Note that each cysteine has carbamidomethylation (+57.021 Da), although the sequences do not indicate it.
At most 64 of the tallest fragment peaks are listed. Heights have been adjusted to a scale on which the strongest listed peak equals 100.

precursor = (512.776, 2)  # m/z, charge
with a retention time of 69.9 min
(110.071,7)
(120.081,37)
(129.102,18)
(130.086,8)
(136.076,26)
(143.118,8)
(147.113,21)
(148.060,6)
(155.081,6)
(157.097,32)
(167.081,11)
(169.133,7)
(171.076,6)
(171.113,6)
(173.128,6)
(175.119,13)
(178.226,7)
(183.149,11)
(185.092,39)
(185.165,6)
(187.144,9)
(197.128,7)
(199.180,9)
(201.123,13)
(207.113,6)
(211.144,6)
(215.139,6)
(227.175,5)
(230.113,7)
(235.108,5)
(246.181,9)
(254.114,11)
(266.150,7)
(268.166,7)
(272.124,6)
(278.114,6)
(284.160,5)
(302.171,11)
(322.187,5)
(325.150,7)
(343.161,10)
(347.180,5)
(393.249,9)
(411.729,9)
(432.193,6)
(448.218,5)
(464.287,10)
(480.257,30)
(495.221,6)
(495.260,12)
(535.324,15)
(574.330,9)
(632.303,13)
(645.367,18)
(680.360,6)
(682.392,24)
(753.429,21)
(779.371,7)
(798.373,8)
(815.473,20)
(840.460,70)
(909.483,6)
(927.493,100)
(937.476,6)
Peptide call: PSSAFAAFVK (confidence 0.99)
Calculated monoisotopic mass: 1023.5389 Da | Share of listed intensity explained: 58% | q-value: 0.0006 | Source protein: Complement C3 (C3, P01024) | Taxon: Homo sapiens | Precursor neutral mass: 1023.537 Da | Specificity: one end was not made by the enzyme | Order not shown by the fragments: none
Fragment annotation: 927.493: y9, 840.460: y8, 185.092: b2, 120.081: F immonium, 157.097: a2, 682.392: y6, 753.429: y7, 147.113: y1, 129.102: y1-H2O, 535.324: y5, 632.303: b7, 254.114: b3-H2O, 167.081: b2-H2O, 464.287: y4, 343.161: b4, 411.729: y8-H2O 2+, 246.181: y2, 393.249: y3, 130.086: y1-NH3, 325.150: b4-H2O, 268.166: y5 2+, 779.371: b8, 272.124: b3, 909.483: y9-H2O

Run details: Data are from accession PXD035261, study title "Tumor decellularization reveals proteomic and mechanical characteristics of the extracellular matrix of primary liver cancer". The biological source of the sample is Homo sapiens. The study characterizes the extracellular matrix of primary liver cancers (hepatocellular carcinoma and cholangiocarcinoma) by decellularizing tumor and adjacent liver tissue and profiling the matrix proteome, alongside mechanical testing. Tumor and adjacent non-tumor matrix scaffolds from patients were analyzed by label-free proteomics, some with repeat injections. enzyme=trypsin. Instrument: Orbitrap Fusion Lumos; fragmentation: HCD.